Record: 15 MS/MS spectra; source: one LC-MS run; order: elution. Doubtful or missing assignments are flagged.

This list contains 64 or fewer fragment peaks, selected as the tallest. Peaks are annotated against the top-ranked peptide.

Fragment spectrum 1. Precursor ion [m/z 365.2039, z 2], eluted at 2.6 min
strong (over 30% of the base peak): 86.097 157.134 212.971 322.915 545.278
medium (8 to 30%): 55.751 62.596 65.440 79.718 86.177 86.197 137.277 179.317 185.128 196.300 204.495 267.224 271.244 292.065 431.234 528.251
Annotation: y5 (545.278), b2 (185.128), y5-NH3 (528.251), a2 (157.134), imm L/I (86.097)
Rank 1: AIANGQR, 55% or none of these, 45%
Observed mass: 728.393 Da

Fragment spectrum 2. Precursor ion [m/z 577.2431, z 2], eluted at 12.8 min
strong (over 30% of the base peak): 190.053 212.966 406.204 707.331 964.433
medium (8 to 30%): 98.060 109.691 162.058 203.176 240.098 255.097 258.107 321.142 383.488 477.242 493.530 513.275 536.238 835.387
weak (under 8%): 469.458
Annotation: y4 (406.204), y5 (477.242), y7 (707.331), y8 (835.387), y9 (964.433), b1 (190.053), b2-CH4SO (255.097), a1 (162.058), int EQ-H2O (240.098), int EQ (258.107)
Rank 1: [+42.0106]-M[+15.9949]EQETAGSSR, 99%
Protein's organism: Bos taurus; Observed mass: 1152.472 Da

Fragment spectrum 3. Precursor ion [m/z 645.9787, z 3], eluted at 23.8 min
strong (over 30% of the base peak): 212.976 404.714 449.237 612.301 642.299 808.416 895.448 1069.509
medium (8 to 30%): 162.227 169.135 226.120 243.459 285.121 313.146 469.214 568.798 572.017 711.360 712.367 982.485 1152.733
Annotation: y5 (449.237), y6 (612.301), y7 (711.360), y8 (808.416), y8^2+ (404.714), y9 (895.448), y10 (982.485), y11 (1069.509), b5 (642.299), b5-NH3^2+ (313.146), b8-NH3^2+ (469.214), int QP (226.120)
Rank 1: FTHQQPQSSSPVYGSSAK, 90%
Protein's organism: Bos taurus; Observed mass: 1934.914 Da

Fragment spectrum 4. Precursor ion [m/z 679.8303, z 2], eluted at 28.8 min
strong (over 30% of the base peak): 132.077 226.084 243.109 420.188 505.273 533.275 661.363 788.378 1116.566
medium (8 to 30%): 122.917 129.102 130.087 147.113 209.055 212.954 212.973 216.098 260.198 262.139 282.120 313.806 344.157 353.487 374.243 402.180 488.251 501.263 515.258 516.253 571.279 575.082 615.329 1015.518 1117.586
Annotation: y1 (147.113), y2 (262.139), y7 (788.378), b2 (243.109), b3 (344.157), b5 (571.279), y1-H2O (129.102), y1-NH3 (130.087), b2-NH3 (226.084)
Rank 1: NQTNLPTDNVDK, 90%
Protein's organism: Bos taurus; Observed mass: 1357.646 Da

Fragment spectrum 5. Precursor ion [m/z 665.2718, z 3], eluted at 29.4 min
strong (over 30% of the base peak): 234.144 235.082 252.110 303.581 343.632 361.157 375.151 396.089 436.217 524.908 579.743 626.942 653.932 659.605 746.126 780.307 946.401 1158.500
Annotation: y2 (234.144), y4 (436.217), y8 (946.401), y10^2+ (579.743), b2 (252.110), b7^2+ (375.151), b2-NH3 (235.082)
Rank 1: NHGESSHSPDMSYEAMSK, 90%
Protein's organism: Bos taurus; Observed mass: 1992.794 Da

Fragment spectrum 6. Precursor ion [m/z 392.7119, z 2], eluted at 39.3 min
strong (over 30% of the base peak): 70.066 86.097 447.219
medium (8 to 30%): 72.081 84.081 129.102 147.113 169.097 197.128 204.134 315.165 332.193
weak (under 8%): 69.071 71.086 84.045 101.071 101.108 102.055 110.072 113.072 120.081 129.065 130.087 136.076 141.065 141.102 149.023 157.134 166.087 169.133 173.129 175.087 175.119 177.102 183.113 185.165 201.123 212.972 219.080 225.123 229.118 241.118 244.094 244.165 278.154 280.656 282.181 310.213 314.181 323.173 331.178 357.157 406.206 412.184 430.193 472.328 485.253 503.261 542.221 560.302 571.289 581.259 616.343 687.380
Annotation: y1 (147.113), y2 (204.134), y3 (332.193), y4 (447.219), y5 (560.302), y5^2+ (280.656), b2 (225.123), y1-H2O (129.102), y1-NH3 (130.087), y3-H2O (314.181), y3-NH3 (315.165), y4-NH3 (430.193), a1 (84.045), a2 (197.128), a3 (310.213), int ID-CO (201.123), int ID (229.118), int DQ (244.094), imm K-NH3 (84.081), imm L/I (86.097), imm Q (101.071), imm K (101.108)
Rank 1: [-17.0265]-QLIDQGK, 95%
Protein's organism: Bos taurus; Observed mass: 783.409 Da

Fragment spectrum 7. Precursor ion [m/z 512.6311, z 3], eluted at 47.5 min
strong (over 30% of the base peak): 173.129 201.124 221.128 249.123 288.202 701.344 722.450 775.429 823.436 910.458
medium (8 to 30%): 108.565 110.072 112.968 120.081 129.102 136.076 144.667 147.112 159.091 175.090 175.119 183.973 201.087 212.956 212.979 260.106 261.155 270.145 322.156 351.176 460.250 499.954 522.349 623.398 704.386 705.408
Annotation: y1 (147.112), y6 (701.344), y6^2+ (351.176), y13^2+ (704.386), b6 (623.398), b7 (722.450), y1-H2O (129.102)
Rank 1: KANVPLVIPAEEQK, 90%
Protein's organism: Bos taurus; Observed mass: 1534.871 Da

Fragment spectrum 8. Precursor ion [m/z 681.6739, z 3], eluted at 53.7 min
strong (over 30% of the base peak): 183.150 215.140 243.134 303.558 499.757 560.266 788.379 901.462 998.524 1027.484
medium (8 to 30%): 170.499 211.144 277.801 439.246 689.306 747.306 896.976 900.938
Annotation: y4 (560.266), y5 (689.306), y6 (788.379), y7 (901.462), y8 (998.524), y8^2+ (499.757), y15^2+ (900.938), b2 (243.134), b9-H2O (1027.484), a2 (215.140), int PL-CO (183.150), int PL (211.144)
Rank 1: LEAYHTQTTPLVEYYSK, 90%
Protein's organism: Bos taurus; Observed mass: 2042.000 Da

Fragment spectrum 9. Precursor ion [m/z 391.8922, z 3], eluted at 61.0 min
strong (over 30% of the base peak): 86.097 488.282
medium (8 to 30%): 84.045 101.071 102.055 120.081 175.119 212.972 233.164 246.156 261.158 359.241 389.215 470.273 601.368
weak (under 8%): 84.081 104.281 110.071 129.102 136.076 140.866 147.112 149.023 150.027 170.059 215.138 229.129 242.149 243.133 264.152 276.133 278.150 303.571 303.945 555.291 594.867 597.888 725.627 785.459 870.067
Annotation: y1 (175.119), y2 (246.156), y3 (359.241), y4 (488.282), y5 (601.368), y7 (785.459), b2 (261.158), b3 (389.215), y2-NH3 (229.129), y4-H2O (470.273), b5-H2O (555.291), a2 (233.164), int IE-CO (215.138), int IE (243.133), int FQ (276.133), imm E-H2O (84.045), imm L/I (86.097), imm Q (101.071), imm E (102.055), imm F (120.081)
Rank 1: LFQPSIELAR, 99%
Protein's organism: Bos taurus; Observed mass: 1172.655 Da

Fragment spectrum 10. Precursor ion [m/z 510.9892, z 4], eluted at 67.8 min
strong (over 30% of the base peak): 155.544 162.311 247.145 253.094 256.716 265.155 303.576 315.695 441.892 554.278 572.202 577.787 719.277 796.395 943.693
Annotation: y5 (554.278), y7 (796.395), y10^2+ (577.787), b2 (253.094), b5 (572.202), b6 (719.277)
Rank 1: DHFGDFPAMVQELHQGGR, 90%
Protein's organism: Bos taurus; Observed mass: 2039.928 Da

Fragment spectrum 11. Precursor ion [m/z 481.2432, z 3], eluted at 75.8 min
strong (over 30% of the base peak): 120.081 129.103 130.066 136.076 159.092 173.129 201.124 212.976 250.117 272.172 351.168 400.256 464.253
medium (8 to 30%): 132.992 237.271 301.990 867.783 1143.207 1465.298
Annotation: y3 (351.168), y4 (464.253), b2 (201.124), y1-H2O (129.103), y4-CH4SO (400.256), a2 (173.129), imm Y (136.076), imm W (159.092)
Rank 1: SLNYWSNLLGM[+15.9949]K, 90%
Protein's organism: Bos taurus; Observed mass: 1440.708 Da

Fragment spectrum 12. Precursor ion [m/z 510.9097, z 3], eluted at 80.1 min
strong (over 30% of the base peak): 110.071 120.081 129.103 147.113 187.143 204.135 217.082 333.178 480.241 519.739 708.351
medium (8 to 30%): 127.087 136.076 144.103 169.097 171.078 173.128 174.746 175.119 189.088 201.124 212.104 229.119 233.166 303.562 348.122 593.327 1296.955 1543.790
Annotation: y1 (147.113), y2 (204.135), y3 (333.178), y4 (480.241), y5 (593.327), y6 (708.351), b2 (217.082), b3 (348.122), y1-H2O (129.103), a2 (189.088), int TV-CO (173.128), int TV (201.124), int DL (229.119), imm F (120.081)
Rank 1: TDMFQTVDLFEGK, 99%
Protein's organism: Bos taurus; Observed mass: 1529.707 Da

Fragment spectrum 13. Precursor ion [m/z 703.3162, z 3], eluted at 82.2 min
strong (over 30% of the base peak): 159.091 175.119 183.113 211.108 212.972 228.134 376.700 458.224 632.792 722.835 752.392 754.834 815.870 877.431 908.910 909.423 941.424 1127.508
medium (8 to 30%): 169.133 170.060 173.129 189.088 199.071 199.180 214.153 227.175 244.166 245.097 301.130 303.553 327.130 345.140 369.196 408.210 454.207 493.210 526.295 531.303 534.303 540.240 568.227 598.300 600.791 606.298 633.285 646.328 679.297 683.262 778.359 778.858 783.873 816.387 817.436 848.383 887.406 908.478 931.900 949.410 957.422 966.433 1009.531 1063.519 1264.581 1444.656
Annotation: y1 (175.119), y4 (598.300), y8 (1127.508), y9 (1264.581), y9^2+ (632.792), y11^2+ (754.834), b2 (228.134), y4-CH4SO (534.303), y8-CH4SO (1063.519), y9-CH4SO^2+ (600.791), y11-CH4SO^2+ (722.835), y14-H2O^2+ (931.900), b2-NH3 (211.108), b4-NH3 (454.207), int PM[+15.9949]HWD (683.262), imm W (159.091)
Rank 1: LNWGEPM[+15.9949]HWDLDM[+15.9949]YIR, 90%
Protein's organism: Bos taurus; Observed mass: 2106.927 Da

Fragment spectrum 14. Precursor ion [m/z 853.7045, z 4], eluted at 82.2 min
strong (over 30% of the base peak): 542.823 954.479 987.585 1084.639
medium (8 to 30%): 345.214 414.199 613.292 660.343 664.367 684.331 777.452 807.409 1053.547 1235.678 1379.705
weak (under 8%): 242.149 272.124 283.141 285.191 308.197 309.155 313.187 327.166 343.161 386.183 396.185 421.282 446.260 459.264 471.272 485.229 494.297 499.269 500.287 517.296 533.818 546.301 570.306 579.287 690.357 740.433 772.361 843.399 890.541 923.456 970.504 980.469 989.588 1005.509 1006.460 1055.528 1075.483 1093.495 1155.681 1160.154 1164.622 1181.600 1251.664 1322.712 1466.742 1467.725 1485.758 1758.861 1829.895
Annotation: y3 (345.214), y4 (446.260), y5 (517.296), y6 (664.367), y7 (777.452), y8 (890.541), y9 (987.585), y9^2+ (494.297), y10 (1084.639), y10^2+ (542.823), y11 (1155.681), y22^2+ (1160.154), b3 (242.149), b4 (313.187), b5 (499.269), b6 (570.306), b8 (772.361), b9 (843.399), b10 (1006.460), b11 (1093.495), b19^2+ (970.504), y10-H2O^2+ (533.818), b11-H2O (1075.483), b20-NH3^2+ (1005.509), b21-H2O^2+ (1055.528), a4 (285.191), a5 (471.272), int PQG (283.141), int PPI (308.197), int AGAW (386.183), int PPII (421.282)
Rank 1: LAGAWASDAYSPQGLRPVVSTEAPPIIFATPTK, 99%
Protein's organism: Bos taurus; Observed mass: 3410.789 Da

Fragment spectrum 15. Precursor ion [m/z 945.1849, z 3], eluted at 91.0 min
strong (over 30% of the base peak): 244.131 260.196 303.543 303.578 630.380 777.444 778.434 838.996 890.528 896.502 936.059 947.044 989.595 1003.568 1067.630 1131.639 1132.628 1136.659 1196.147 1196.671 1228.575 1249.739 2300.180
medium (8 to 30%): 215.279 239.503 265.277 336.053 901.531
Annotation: y2 (260.196), y6 (630.380), y7 (777.444), y8 (890.528), y9 (989.595), y10 (1136.659), y11 (1249.739), y15^2+ (838.996), y20^2+ (1131.639), y21^2+ (1196.147), b12 (1228.575)
Rank 1: LGGSQEEQITNAIDKLFVLFGAEILK, 90%
Protein's organism: Bos taurus; Observed mass: 2832.533 Da

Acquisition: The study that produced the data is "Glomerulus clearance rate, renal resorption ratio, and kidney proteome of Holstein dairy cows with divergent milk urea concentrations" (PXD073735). The sample originates from Bos taurus. Proteolysis: trypsin. Acquired on Q Exactive HF.